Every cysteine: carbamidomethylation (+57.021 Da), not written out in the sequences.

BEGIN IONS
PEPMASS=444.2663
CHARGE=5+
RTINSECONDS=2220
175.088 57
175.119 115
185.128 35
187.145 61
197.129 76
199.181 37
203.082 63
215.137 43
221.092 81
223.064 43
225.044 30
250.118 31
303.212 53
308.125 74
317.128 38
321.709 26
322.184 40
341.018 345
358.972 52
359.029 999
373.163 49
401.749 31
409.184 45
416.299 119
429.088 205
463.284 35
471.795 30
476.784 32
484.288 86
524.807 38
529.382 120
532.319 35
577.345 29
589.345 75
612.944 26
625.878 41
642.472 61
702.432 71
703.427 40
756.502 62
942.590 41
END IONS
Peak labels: y4 (529.382), y3 (416.299), y1 (175.119), b8^2 (484.288), y6 (756.502), y5 (642.472), y2 (303.212), y7 (942.590), y10^2 (625.878), y7-NH3^2 (463.284), b7-H2O^2 (401.749), y7^2 (471.795), y9^2 (577.345)
Best hit: QLLLHSKFPPNWNILIKR [0.99]
Mods: none
Molecular formula: C106H169N29O23
Theoretical neutral mass: 2216.2946 Da
Matched intensity: 23%
Cleavages seen: 9 of 17
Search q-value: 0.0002

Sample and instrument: Material from Mustela nigripes was analysed. Semen pellets lysed in RIPA buffer with protease/phosphatase inhibitors; S-Trap tryptic digestion; C18 nanoLC (60 min) on Orbitrap Exploris 480, data-dependent top-30 HCD acquisition; label-free quantification with MSFragger/IonQuant. Experimental condition: material: semen (pooled by diet group); method: C18 nanoLC 60 min, Orbitrap Exploris 480, data-dependent acquisition. For digestion, trypsin was used.